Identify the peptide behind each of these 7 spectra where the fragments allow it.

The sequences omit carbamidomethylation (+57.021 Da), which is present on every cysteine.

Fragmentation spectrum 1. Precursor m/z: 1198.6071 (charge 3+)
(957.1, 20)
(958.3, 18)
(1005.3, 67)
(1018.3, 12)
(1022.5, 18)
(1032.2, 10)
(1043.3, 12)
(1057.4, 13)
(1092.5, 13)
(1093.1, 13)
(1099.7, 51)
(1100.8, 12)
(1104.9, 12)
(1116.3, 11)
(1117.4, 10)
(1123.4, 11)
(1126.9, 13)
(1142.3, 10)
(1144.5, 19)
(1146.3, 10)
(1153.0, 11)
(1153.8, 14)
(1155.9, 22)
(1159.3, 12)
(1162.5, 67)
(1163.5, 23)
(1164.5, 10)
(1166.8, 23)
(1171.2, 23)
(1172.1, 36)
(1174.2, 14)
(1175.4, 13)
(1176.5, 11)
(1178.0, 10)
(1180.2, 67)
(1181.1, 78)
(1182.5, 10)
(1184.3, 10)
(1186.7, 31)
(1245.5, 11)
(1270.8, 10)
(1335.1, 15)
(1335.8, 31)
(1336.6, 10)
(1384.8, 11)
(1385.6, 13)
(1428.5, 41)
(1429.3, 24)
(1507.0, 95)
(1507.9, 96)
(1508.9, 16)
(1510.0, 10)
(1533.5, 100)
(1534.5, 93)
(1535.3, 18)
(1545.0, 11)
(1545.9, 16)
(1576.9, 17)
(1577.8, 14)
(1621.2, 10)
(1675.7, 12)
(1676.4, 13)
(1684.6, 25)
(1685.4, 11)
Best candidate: QPQSSPLSVEEQVASLYAGTNGYLDKLEVSQVR with an M+1 precursor, 0.70 or QPQSSPLSVEEQVASLYAGTN[Deamidated]GYLDKLEVSQVR, 0.10 or other, 0.20
Measured neutral mass: 3592.799 Da (M+1 peak)
Assigned peaks, assuming the first:
(957.1, 20) (y17^2)
(958.3, 18) (none)
(1005.3, 67) (none)
(1018.3, 12) (none)
(1022.5, 18) (none)
(1032.2, 10) (none)
(1043.3, 12) (none)
(1057.4, 13) (y19^2)
(1092.5, 13) (y20^2)
(1093.1, 13) (none)
(1099.7, 51) (none)
(1100.8, 12) (none)
(1104.9, 12) (none)
(1116.3, 11) (none)
(1117.4, 10) (none)
(1123.4, 11) (none)
(1126.9, 13) (none)
(1142.3, 10) (y21^2)
(1144.5, 19) (none)
(1146.3, 10) (none)
(1153.0, 11) (none)
(1153.8, 14) (none)
(1155.9, 22) (none)
(1159.3, 12) (none)
(1162.5, 67) (none)
(1163.5, 23) (none)
(1164.5, 10) (none)
(1166.8, 23) (none)
(1171.2, 23) (none)
(1172.1, 36) (none)
(1174.2, 14) (none)
(1175.4, 13) (none)
(1176.5, 11) (none)
(1178.0, 10) (none)
(1180.2, 67) (none)
(1181.1, 78) (none)
(1182.5, 10) (b11)
(1184.3, 10) (none)
(1186.7, 31) (y10)
(1245.5, 11) (none)
(1270.8, 10) (y23^2)
(1335.1, 15) (none)
(1335.8, 31) (none)
(1336.6, 10) (none)
(1384.8, 11) (y25^2)
(1385.6, 13) (none)
(1428.5, 41) (y26^2)
(1429.3, 24) (none)
(1507.0, 95) (none)
(1507.9, 96) (none)
(1508.9, 16) (none)
(1510.0, 10) (none)
(1533.5, 100) (y28^2)
(1534.5, 93) (none)
(1535.3, 18) (none)
(1545.0, 11) (none)
(1545.9, 16) (none)
(1576.9, 17) (y29^2)
(1577.8, 14) (none)
(1621.2, 10) (none)
(1675.7, 12) (none)
(1676.4, 13) (none)
(1684.6, 25) (y31^2)
(1685.4, 11) (none)

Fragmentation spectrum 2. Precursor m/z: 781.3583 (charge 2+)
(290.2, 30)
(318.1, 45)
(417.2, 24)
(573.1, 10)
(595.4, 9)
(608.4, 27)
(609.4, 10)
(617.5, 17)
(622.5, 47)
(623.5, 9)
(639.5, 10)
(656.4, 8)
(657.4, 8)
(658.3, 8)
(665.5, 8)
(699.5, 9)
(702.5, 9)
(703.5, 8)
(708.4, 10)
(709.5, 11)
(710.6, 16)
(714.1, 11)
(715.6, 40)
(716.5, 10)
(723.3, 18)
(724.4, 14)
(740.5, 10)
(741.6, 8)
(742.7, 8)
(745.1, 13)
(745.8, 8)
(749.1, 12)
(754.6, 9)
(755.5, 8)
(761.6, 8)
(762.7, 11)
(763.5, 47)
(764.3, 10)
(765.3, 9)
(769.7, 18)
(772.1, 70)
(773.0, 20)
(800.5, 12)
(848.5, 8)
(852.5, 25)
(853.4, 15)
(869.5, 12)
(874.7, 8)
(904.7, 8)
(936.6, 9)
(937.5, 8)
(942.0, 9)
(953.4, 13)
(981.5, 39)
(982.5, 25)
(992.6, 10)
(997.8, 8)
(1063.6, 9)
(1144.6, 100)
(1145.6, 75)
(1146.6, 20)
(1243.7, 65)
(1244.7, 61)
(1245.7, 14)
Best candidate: MWVYEEDFEGKK with an M+1 precursor, 0.99
Theoretical neutral mass: 1559.6966 Da | Measured neutral mass: 1560.702 Da (M+1 peak) | Order taken from the database: F8-K12
Assigned peaks:
(290.2, 30) (a2)
(318.1, 45) (b2)
(417.2, 24) (b3)
(573.1, 10) (y9^2)
(595.4, 9) (none)
(608.4, 27) (y5)
(609.4, 10) (y5 M+1)
(617.5, 17) (none)
(622.5, 47) (y10^2)
(623.5, 9) (none)
(639.5, 10) (none)
(656.4, 8) (none)
(657.4, 8) (none)
(658.3, 8) (none)
(665.5, 8) (none)
(699.5, 9) (none)
(702.5, 9) (none)
(703.5, 8) (none)
(708.4, 10) (none)
(709.5, 11) (b5)
(710.6, 16) (none)
(714.1, 11) (none)
(715.6, 40) (y11^2)
(716.5, 10) (none)
(723.3, 18) (y6)
(724.4, 14) (none)
(740.5, 10) (none)
(741.6, 8) (none)
(742.7, 8) (none)
(745.1, 13) (none)
(745.8, 8) (none)
(749.1, 12) (none)
(754.6, 9) (none)
(755.5, 8) (none)
(761.6, 8) (none)
(762.7, 11) (none)
(763.5, 47) (none)
(764.3, 10) (none)
(765.3, 9) (none)
(769.7, 18) (none)
(772.1, 70) (p-H2O^2)
(773.0, 20) (none)
(800.5, 12) (none)
(848.5, 8) (none)
(852.5, 25) (y7)
(853.4, 15) (y7 M+1)
(869.5, 12) (none)
(874.7, 8) (none)
(904.7, 8) (none)
(936.6, 9) (none)
(937.5, 8) (none)
(942.0, 9) (none)
(953.4, 13) (b7)
(981.5, 39) (y8)
(982.5, 25) (y8 M+1)
(992.6, 10) (none)
(997.8, 8) (none)
(1063.6, 9) (none)
(1144.6, 100) (y9)
(1145.6, 75) (y9 M+1)
(1146.6, 20) (none)
(1243.7, 65) (y10)
(1244.7, 61) (y10 M+1)
(1245.7, 14) (none)

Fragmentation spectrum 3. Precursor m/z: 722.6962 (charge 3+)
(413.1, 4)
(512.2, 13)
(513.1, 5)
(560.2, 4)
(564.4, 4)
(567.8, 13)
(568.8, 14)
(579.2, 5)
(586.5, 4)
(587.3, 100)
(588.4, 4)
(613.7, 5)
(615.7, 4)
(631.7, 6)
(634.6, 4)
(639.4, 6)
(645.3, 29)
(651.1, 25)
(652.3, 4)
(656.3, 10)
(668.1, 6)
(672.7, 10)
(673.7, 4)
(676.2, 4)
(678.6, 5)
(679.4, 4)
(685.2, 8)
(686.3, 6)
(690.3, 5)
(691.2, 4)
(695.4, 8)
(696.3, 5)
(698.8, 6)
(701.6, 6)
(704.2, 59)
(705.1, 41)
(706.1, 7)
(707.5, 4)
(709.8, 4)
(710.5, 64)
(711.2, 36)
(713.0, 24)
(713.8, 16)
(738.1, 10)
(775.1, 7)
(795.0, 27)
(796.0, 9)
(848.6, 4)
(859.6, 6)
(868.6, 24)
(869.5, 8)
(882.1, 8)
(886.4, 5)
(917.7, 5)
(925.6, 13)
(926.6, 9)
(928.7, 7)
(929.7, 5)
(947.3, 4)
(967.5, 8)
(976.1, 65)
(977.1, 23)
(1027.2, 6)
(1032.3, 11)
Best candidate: LTTNFNYSNMHEVPKIEK with an M+1 precursor, 0.90
Theoretical neutral mass: 2164.0623 Da | Measured neutral mass: 2165.067 Da (M+1 peak) | Order taken from the database: L1-T2, S8-K18
Assigned peaks:
(413.1, 4) (none)
(512.2, 13) (none)
(513.1, 5) (none)
(560.2, 4) (none)
(564.4, 4) (none)
(567.8, 13) (none)
(568.8, 14) (none)
(579.2, 5) (none)
(586.5, 4) (none)
(587.3, 100) (none)
(588.4, 4) (none)
(613.7, 5) (none)
(615.7, 4) (none)
(631.7, 6) (none)
(634.6, 4) (none)
(639.4, 6) (none)
(645.3, 29) (none)
(651.1, 25) (y16^3)
(652.3, 4) (none)
(656.3, 10) (y11^2)
(668.1, 6) (none)
(672.7, 10) (none)
(673.7, 4) (none)
(676.2, 4) (none)
(678.6, 5) (none)
(679.4, 4) (none)
(685.2, 8) (none)
(686.3, 6) (none)
(690.3, 5) (none)
(691.2, 4) (none)
(695.4, 8) (none)
(696.3, 5) (none)
(698.8, 6) (none)
(701.6, 6) (none)
(704.2, 59) (none)
(705.1, 41) (none)
(706.1, 7) (none)
(707.5, 4) (none)
(709.8, 4) (none)
(710.5, 64) (none)
(711.2, 36) (none)
(713.0, 24) (none)
(713.8, 16) (none)
(738.1, 10) (y12^2)
(775.1, 7) (none)
(795.0, 27) (y13^2)
(796.0, 9) (none)
(848.6, 4) (none)
(859.6, 6) (none)
(868.6, 24) (y14^2)
(869.5, 8) (none)
(882.1, 8) (none)
(886.4, 5) (none)
(917.7, 5) (none)
(925.6, 13) (y15^2)
(926.6, 9) (none)
(928.7, 7) (none)
(929.7, 5) (none)
(947.3, 4) (none)
(967.5, 8) (none)
(976.1, 65) (y16^2)
(977.1, 23) (none)
(1027.2, 6) (none)
(1032.3, 11) (none)

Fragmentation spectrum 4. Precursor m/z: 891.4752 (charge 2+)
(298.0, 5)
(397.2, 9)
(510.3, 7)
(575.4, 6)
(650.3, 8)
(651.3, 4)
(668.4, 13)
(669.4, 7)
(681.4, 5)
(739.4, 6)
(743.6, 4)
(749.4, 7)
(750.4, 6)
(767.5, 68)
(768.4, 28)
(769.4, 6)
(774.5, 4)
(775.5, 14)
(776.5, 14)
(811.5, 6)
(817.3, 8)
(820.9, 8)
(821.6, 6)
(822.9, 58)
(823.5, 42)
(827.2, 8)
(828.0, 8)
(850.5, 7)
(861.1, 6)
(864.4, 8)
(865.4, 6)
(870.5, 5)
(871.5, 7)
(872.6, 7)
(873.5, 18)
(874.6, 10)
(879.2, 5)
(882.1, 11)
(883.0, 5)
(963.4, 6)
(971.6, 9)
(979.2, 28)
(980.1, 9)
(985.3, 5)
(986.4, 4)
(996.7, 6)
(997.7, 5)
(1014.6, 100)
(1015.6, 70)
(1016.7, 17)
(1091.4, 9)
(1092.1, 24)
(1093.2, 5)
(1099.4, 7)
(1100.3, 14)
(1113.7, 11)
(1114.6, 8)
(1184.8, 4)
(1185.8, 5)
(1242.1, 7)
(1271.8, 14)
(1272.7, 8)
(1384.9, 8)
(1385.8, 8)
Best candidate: CHVISAVPPPKEVYGK with an M+1 precursor, 0.99
Theoretical neutral mass: 1779.9342 Da | Measured neutral mass: 1780.936 Da (M+1 peak) | Order taken from the database: C1-H2, P9-K16
Assigned peaks:
(298.0, 5) (b2)
(397.2, 9) (b3)
(510.3, 7) (b4)
(575.4, 6) (none)
(650.3, 8) (b6-H2O)
(651.3, 4) (none)
(668.4, 13) (b6)
(669.4, 7) (b6 M+1)
(681.4, 5) (none)
(739.4, 6) (a7)
(743.6, 4) (none)
(749.4, 7) (b7-H2O)
(750.4, 6) (none)
(767.5, 68) (b7)
(768.4, 28) (b7 M+1)
(769.4, 6) (none)
(774.5, 4) (none)
(775.5, 14) (none)
(776.5, 14) (none)
(811.5, 6) (none)
(817.3, 8) (none)
(820.9, 8) (none)
(821.6, 6) (none)
(822.9, 58) (none)
(823.5, 42) (none)
(827.2, 8) (none)
(828.0, 8) (none)
(850.5, 7) (none)
(861.1, 6) (none)
(864.4, 8) (b8)
(865.4, 6) (b8 M+1)
(870.5, 5) (none)
(871.5, 7) (none)
(872.6, 7) (none)
(873.5, 18) (none)
(874.6, 10) (none)
(879.2, 5) (none)
(882.1, 11) (p-H2O^2)
(883.0, 5) (none)
(963.4, 6) (none)
(971.6, 9) (none)
(979.2, 28) (none)
(980.1, 9) (none)
(985.3, 5) (none)
(986.4, 4) (none)
(996.7, 6) (y9-H2O)
(997.7, 5) (none)
(1014.6, 100) (y9)
(1015.6, 70) (y9 M+1)
(1016.7, 17) (none)
(1091.4, 9) (none)
(1092.1, 24) (none)
(1093.2, 5) (none)
(1099.4, 7) (none)
(1100.3, 14) (none)
(1113.7, 11) (y10)
(1114.6, 8) (y10 M+1)
(1184.8, 4) (y11)
(1185.8, 5) (none)
(1242.1, 7) (none)
(1271.8, 14) (y12)
(1272.7, 8) (y12 M+1)
(1384.9, 8) (y13)
(1385.8, 8) (y13 M+1)

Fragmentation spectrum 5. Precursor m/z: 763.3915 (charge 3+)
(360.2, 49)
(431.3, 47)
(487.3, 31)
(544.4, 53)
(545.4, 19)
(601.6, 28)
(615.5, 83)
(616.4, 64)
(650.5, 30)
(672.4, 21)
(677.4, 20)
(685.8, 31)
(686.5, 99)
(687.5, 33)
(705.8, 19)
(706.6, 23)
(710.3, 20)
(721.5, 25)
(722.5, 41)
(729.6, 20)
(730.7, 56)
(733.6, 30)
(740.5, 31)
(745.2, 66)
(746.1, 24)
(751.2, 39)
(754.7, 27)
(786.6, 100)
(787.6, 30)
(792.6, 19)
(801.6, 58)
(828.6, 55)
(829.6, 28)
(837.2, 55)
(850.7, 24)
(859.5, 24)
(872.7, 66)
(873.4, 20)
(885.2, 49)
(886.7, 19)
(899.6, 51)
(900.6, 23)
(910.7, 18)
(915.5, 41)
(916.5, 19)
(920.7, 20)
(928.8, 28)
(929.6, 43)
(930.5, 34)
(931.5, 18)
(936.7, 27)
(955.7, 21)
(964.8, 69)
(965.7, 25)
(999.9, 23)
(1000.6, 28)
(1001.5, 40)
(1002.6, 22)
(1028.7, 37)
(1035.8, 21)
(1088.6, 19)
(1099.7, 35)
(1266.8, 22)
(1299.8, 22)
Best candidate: GDATATAEAAAASAASAAAAAALAAAAK with an M+1 precursor, 0.90
Theoretical neutral mass: 2286.1452 Da | Measured neutral mass: 2287.153 Da (M+1 peak) | Order taken from the database: G1-A5, T6-A7, E8-A10, A14-A17, A27-K28
Assigned peaks:
(360.2, 49) (y4)
(431.3, 47) (y5)
(487.3, 31) (none)
(544.4, 53) (y6)
(545.4, 19) (y6 M+1)
(601.6, 28) (none)
(615.5, 83) (y7)
(616.4, 64) (none)
(650.5, 30) (b16-H2O^2)
(672.4, 21) (none)
(677.4, 20) (none)
(685.8, 31) (b17-H2O^2)
(686.5, 99) (y8)
(687.5, 33) (y8 M+1)
(705.8, 19) (none)
(706.6, 23) (none)
(710.3, 20) (none)
(721.5, 25) (b18-H2O^2)
(722.5, 41) (none)
(729.6, 20) (none)
(730.7, 56) (b18^2)
(733.6, 30) (none)
(740.5, 31) (none)
(745.2, 66) (none)
(746.1, 24) (none)
(751.2, 39) (none)
(754.7, 27) (none)
(786.6, 100) (none)
(787.6, 30) (none)
(792.6, 19) (b20-H2O^2)
(801.6, 58) (b20^2)
(828.6, 55) (y10)
(829.6, 28) (y10 M+1)
(837.2, 55) (b21^2)
(850.7, 24) (y21^2)
(859.5, 24) (b10)
(872.7, 66) (b22^2)
(873.4, 20) (none)
(885.2, 49) (none)
(886.7, 19) (none)
(899.6, 51) (y11)
(900.6, 23) (y11 M+1)
(910.7, 18) (none)
(915.5, 41) (none)
(916.5, 19) (none)
(920.7, 20) (none)
(928.8, 28) (none)
(929.6, 43) (none)
(930.5, 34) (none)
(931.5, 18) (none)
(936.7, 27) (y23^2)
(955.7, 21) (b24-H2O^2)
(964.8, 69) (b24^2)
(965.7, 25) (none)
(999.9, 23) (none)
(1000.6, 28) (none)
(1001.5, 40) (b12)
(1002.6, 22) (b12 M+1)
(1028.7, 37) (none)
(1035.8, 21) (b26^2)
(1088.6, 19) (b13)
(1099.7, 35) (none)
(1266.8, 22) (none)
(1299.8, 22) (none)

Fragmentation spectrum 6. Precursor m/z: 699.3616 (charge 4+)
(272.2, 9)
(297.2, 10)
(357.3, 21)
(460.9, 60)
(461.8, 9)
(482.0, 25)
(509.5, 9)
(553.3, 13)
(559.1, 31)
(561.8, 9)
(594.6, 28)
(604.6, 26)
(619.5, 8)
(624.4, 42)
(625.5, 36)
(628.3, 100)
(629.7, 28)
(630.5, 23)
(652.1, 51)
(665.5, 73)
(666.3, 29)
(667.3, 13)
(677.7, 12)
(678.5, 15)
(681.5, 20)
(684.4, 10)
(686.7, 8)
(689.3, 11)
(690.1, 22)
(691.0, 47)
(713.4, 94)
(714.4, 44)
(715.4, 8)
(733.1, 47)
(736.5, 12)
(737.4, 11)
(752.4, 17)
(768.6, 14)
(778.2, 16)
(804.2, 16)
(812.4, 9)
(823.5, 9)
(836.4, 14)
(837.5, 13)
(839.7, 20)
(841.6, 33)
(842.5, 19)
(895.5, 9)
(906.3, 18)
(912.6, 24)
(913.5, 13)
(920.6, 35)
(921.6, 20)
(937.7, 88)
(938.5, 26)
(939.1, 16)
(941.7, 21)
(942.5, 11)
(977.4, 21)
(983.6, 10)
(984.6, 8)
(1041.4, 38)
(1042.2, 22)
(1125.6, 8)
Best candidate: GGRNPAAPAQPVAAAPQQQAAQPQQAGGR with an M+1 precursor, 0.75 or GGRNPAAPAQ[Deamidated]PVAAAPQQQAAQPQQAGGR, 0.05 or GGRN[Deamidated]PAAPAQPVAAAPQQQAAQPQQAGGR, 0.05 or GGRNPAAPAQPVAAAPQ[Deamidated]QQAAQPQQAGGR, 0.05
Deamidation and a 13C precursor both add about 1 Da.
Measured neutral mass: 2793.417 Da (M+1 peak)
Assigned peaks, assuming the first:
(272.2, 9) (y3-NH3)
(297.2, 10) (none)
(357.3, 21) (a4 or y7^2)
(460.9, 60) (b10^2)
(461.8, 9) (none)
(482.0, 25) (none)
(509.5, 9) (b11^2)
(553.3, 13) (b6)
(559.1, 31) (b12^2)
(561.8, 9) (none)
(594.6, 28) (b13^2)
(604.6, 26) (none)
(619.5, 8) (none)
(624.4, 42) (b7)
(625.5, 36) (none)
(628.3, 100) (none)
(629.7, 28) (none)
(630.5, 23) (none)
(652.1, 51) (none)
(665.5, 73) (b15^2)
(666.3, 29) (none)
(667.3, 13) (none)
(677.7, 12) (none)
(678.5, 15) (none)
(681.5, 20) (none)
(684.4, 10) (y13^2)
(686.7, 8) (none)
(689.3, 11) (none)
(690.1, 22) (none)
(691.0, 47) (none)
(713.4, 94) (y7)
(714.4, 44) (y7 M+1)
(715.4, 8) (none)
(733.1, 47) (y14^2)
(736.5, 12) (none)
(737.4, 11) (none)
(752.4, 17) (none)
(768.6, 14) (y15^2)
(778.2, 16) (b17^2)
(804.2, 16) (y16^2)
(812.4, 9) (none)
(823.5, 9) (y8-H2O)
(836.4, 14) (none)
(837.5, 13) (none)
(839.7, 20) (y17^2)
(841.6, 33) (y8)
(842.5, 19) (y8 M+1)
(895.5, 9) (y9-NH3)
(906.3, 18) (b19^2)
(912.6, 24) (y9)
(913.5, 13) (y9 M+1)
(920.6, 35) (b10)
(921.6, 20) (b10 M+1)
(937.7, 88) (y19^2)
(938.5, 26) (none)
(939.1, 16) (none)
(941.7, 21) (b20^2)
(942.5, 11) (none)
(977.4, 21) (b21^2)
(983.6, 10) (y10)
(984.6, 8) (none)
(1041.4, 38) (b22^2)
(1042.2, 22) (none)
(1125.6, 8) (none)

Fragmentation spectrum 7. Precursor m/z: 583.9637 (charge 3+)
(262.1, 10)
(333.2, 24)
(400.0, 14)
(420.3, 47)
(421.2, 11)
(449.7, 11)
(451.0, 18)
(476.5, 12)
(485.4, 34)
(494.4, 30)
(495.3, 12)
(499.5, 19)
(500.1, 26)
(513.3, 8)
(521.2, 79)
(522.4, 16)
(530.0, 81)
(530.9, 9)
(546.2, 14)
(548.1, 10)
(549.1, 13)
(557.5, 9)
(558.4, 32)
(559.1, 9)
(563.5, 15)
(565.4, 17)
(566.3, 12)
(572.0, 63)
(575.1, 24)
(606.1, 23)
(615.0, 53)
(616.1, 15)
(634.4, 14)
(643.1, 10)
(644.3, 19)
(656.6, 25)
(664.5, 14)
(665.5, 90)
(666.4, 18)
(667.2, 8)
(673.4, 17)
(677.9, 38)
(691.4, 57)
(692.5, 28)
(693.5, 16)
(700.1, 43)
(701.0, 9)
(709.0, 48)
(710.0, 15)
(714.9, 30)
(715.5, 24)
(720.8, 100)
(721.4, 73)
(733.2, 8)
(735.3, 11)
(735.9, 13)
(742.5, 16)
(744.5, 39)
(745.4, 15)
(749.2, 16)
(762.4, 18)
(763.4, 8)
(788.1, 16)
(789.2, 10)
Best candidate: AREELDTTAAGLTSASR with an M+1 precursor, 0.99
Theoretical neutral mass: 1747.8701 Da | Measured neutral mass: 1748.869 Da (M+1 peak) | Order taken from the database: A1-A9
Assigned peaks:
(262.1, 10) (y2)
(333.2, 24) (y3)
(400.0, 14) (none)
(420.3, 47) (y4)
(421.2, 11) (y4 M+1)
(449.7, 11) (none)
(451.0, 18) (none)
(476.5, 12) (none)
(485.4, 34) (none)
(494.4, 30) (b9^2)
(495.3, 12) (none)
(499.5, 19) (none)
(500.1, 26) (none)
(513.3, 8) (none)
(521.2, 79) (y5)
(522.4, 16) (y5 M+1)
(530.0, 81) (b10^2)
(530.9, 9) (none)
(546.2, 14) (none)
(548.1, 10) (none)
(549.1, 13) (none)
(557.5, 9) (none)
(558.4, 32) (b11^2)
(559.1, 9) (none)
(563.5, 15) (none)
(565.4, 17) (none)
(566.3, 12) (none)
(572.0, 63) (none)
(575.1, 24) (none)
(606.1, 23) (none)
(615.0, 53) (b12^2)
(616.1, 15) (none)
(634.4, 14) (y6)
(643.1, 10) (none)
(644.3, 19) (none)
(656.6, 25) (none)
(664.5, 14) (none)
(665.5, 90) (b13^2)
(666.4, 18) (none)
(667.2, 8) (none)
(673.4, 17) (none)
(677.9, 38) (none)
(691.4, 57) (y7)
(692.5, 28) (y7 M+1)
(693.5, 16) (none)
(700.1, 43) (none)
(701.0, 9) (none)
(709.0, 48) (b14^2)
(710.0, 15) (none)
(714.9, 30) (none)
(715.5, 24) (none)
(720.8, 100) (none)
(721.4, 73) (none)
(733.2, 8) (none)
(735.3, 11) (none)
(735.9, 13) (none)
(742.5, 16) (none)
(744.5, 39) (b15^2)
(745.4, 15) (none)
(749.2, 16) (none)
(762.4, 18) (y8)
(763.4, 8) (y8 M+1)
(788.1, 16) (b16^2)
(789.2, 10) (none)

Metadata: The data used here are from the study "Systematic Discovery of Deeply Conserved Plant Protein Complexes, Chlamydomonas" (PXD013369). Sample: Chlamydomonas reinhardtii. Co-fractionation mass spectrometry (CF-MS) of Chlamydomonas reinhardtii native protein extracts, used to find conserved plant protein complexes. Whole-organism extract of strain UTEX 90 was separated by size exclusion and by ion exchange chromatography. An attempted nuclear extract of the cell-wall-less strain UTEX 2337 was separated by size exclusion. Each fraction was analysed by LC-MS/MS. Peptides were generated by digestion with trypsin. Low-resolution MS/MS; allow 0.5 m/z on fragment masses.